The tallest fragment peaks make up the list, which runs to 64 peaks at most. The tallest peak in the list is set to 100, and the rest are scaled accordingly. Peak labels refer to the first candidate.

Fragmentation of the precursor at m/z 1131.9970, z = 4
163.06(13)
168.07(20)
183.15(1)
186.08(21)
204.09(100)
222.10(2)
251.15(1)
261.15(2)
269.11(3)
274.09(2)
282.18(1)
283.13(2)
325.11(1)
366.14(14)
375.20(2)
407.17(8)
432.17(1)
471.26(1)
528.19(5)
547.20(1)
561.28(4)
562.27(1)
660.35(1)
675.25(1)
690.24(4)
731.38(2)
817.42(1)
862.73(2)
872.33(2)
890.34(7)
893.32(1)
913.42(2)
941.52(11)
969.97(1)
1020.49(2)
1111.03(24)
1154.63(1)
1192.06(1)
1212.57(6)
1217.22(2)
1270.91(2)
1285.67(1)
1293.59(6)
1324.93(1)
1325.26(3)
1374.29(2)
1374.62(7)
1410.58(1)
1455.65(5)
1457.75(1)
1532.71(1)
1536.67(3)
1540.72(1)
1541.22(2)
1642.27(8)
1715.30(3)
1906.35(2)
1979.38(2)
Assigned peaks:
261.15  y3
375.20  y4
561.28  y5
660.35  y6
731.38  y7
941.52  y9
471.26  y9²⁺
1154.63  y11
1285.67  y12
1457.75  y14
269.11  b2
432.17  b3
547.20  b4
675.25  b5
890.34  b7
1410.58  b11
872.33  b7-H2O
168.07  HexNAc-2H2O oxonium
186.08  HexNAc-H2O oxonium
204.09  HexNAc oxonium
366.14  HexHexNAc oxonium
528.19  Hex2HexNAc oxonium
1270.91  Y4³⁺
1324.93  Y5³⁺
1540.72  Y0²⁺
1642.27  Y1²⁺
1715.30  Y1+Fuc²⁺
282.18  internal-PIA
1325.26  Y5³⁺+i
1541.22  Y0²⁺+i
Candidate sequences:
  MHYDQSQPPYYN[+1444.5339]VTAMNVPIAVWNGGK [0.90]
Modifications: an N-glycan of composition HexNAc4Hex3Fuc1 on N12
Elemental formula: C195H294N40O79S2
Precursor mass error: -1.6 ppm
Matched intensity: 68%
Bonds covered: 15 of 26
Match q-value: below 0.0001
Order not fixed by the main ion series: M1-H2, S6-Q7, P8-Y11, N12-V13, T14-A15, N17-V18, P19-I20, G25-K27

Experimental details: Digestion enzyme: trypsin. Precursors were fragmented using HCD.